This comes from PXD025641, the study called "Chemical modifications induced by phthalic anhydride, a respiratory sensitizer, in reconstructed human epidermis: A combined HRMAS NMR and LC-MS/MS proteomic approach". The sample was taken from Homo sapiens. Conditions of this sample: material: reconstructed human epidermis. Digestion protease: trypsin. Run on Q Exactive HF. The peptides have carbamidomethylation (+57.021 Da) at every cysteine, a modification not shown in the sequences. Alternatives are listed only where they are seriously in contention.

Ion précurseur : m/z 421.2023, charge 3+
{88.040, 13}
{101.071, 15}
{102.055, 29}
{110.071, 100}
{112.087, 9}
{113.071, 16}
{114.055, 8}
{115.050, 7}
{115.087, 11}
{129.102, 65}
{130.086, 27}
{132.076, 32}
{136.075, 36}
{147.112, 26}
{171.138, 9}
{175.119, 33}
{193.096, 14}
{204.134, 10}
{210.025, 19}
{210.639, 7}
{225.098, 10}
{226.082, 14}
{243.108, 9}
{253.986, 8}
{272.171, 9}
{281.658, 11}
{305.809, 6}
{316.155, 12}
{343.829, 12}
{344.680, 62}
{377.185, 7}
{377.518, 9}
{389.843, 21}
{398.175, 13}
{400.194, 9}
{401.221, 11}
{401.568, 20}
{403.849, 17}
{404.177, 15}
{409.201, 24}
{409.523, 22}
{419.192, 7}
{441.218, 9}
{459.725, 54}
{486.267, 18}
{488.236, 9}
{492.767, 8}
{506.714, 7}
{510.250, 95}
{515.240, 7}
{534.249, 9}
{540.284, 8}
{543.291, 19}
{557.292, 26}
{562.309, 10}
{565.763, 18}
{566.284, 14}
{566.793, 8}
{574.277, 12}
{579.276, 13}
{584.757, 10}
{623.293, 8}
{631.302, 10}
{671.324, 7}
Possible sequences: {"NQTTEMRPER": "firm"}
Modified residues: none | Theoretical neutral mass: 1260.5881 Da | Order not shown by the fragments: M6-E9
Identified fragments:
ion	m/z
imm Q	101.071
imm E	102.055
imm R-NH3	112.087
y1	175.119
b2-H2O	225.098
b2-NH3	226.082
b2	243.108
y5^2+	344.680
y6-H2O^2+	400.194
y6^2+	409.201
y7^2+	459.725
y8^2+	510.250
y4-NH3	540.284
y9-NH3^2+	565.763
y9^2+	574.277
precursor^2+	631.302
y5-NH3	671.324